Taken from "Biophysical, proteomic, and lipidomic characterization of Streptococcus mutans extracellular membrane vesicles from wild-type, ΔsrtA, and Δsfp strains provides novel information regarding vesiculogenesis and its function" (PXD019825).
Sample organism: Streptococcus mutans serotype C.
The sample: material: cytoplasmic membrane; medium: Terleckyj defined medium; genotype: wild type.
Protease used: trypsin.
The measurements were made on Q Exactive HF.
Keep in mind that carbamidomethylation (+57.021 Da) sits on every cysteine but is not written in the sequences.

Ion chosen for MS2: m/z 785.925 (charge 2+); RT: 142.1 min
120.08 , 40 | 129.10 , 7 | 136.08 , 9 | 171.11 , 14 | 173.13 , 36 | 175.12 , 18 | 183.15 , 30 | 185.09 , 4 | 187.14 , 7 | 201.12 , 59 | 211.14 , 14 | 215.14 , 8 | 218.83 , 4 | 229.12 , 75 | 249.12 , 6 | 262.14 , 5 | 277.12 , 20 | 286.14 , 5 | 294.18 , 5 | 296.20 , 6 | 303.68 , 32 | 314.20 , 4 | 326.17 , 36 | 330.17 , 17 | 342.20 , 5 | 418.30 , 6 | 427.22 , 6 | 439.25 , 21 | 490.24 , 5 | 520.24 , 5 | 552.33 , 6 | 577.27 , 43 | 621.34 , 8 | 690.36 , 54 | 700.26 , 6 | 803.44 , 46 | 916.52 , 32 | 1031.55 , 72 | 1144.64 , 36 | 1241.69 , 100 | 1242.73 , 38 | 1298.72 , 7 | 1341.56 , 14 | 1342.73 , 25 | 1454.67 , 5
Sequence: VETPLDLLLSWER (confidence 0.99)
Formula: C72H115N17O22
Calculated mass: 1569.8403 Da
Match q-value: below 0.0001
Source protein: Phosphotransferase family protein (IGS65_005795, A0AAX1K1D4)
Position in protein: 110-122
Peaks accounted for: 175.12: y1, 183.15: int. PL-CO, 201.12: a2, 211.14: int. PL, 229.12: b2, 296.20: int. LLS-H2O, 314.20: int. LLS, 326.17: int. PLD, 330.17: b3, 427.22: b4, 439.25: int. PLDL, 490.24: y3, 577.27: y4, 621.34: y10^2, 690.36: y5, 803.44: y6, 916.52: y7, 1031.55: y8, 1144.64: y9, 1241.69: y10, 1342.73: y11